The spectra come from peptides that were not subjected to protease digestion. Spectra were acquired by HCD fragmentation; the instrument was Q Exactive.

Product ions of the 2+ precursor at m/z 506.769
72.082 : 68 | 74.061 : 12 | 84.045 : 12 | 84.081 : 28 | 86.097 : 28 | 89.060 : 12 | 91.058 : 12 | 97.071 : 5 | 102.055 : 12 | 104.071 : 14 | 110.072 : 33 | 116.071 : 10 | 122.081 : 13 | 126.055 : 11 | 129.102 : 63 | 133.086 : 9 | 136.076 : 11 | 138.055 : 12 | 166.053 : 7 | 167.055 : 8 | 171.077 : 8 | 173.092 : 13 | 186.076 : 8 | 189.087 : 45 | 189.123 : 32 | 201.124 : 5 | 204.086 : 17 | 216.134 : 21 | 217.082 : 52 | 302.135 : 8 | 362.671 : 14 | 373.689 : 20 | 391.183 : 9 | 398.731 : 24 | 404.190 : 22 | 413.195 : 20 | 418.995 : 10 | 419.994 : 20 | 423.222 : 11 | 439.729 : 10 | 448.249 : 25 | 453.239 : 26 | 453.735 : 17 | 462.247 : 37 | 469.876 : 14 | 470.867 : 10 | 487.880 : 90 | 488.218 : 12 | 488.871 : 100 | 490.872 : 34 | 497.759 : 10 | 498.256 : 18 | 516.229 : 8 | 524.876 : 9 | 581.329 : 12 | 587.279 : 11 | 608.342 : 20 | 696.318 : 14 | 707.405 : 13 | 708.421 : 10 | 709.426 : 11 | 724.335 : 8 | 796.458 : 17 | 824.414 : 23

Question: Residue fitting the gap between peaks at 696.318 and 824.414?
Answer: The interval measures 128.096 and matches lysine (K), residue mass 128.095.

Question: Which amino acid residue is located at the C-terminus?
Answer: Residue: alanine (A).

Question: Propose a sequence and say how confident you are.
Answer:
1) SESKYTKVA [0.99]

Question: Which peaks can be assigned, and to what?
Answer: 189.123 (y2); 581.329 (y5); 709.426 (y6); 796.458 (y7); 398.731 (y7²⁺); 217.082 (b2); 696.318 (b6); 824.414 (b7); 462.247 (b8²⁺); 201.124 (y4-NH3²⁺); 453.239 (b8-H2O²⁺); 453.735 (b8-NH3²⁺); 189.087 (a2); 497.759 (parent-H2O²⁺); 498.256 (parent-NH3²⁺); 72.082 (V immonium); 74.061 (T immonium); 84.045 (E-H2O immonium); 84.081 (K-NH3 immonium); 102.055 (E immonium); 136.076 (Y immonium)

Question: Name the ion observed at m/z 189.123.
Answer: The peak at m/z 189.123 is the ion y2, which here means the last 2 residues (VA), charge 1+.